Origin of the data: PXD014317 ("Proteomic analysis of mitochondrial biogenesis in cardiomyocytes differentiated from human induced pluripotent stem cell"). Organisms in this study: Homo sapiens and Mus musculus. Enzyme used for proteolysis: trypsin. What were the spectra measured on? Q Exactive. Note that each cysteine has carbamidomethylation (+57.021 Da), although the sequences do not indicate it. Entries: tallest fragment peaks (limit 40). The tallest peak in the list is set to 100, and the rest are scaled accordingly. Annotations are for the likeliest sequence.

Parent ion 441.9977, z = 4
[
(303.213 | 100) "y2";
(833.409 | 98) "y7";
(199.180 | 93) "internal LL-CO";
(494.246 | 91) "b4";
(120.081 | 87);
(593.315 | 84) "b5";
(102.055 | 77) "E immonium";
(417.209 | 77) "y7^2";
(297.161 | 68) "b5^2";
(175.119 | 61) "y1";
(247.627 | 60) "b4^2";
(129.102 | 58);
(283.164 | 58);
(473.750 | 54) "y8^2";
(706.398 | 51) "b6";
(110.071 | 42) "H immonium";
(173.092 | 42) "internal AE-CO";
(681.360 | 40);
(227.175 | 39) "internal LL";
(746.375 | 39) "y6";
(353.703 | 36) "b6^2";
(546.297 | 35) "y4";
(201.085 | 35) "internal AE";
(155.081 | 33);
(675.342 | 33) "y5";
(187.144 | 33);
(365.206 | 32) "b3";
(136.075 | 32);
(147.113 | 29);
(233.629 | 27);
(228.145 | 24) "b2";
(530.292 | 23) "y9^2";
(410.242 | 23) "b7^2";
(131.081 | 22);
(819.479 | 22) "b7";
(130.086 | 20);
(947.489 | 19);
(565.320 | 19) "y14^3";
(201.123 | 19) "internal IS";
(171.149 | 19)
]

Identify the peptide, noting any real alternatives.
ARHEVLLISAEQDKR - very high

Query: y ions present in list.
y1, y2, y4, y5, y6, y7, y8, y9 and y14.

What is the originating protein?
Vigilin (HDLBP, Q00341, Homo sapiens), residues 208 to 222 (not unique: other genes encoding it, 1).

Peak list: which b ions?
b2, b3, b4, b5, b6 and b7.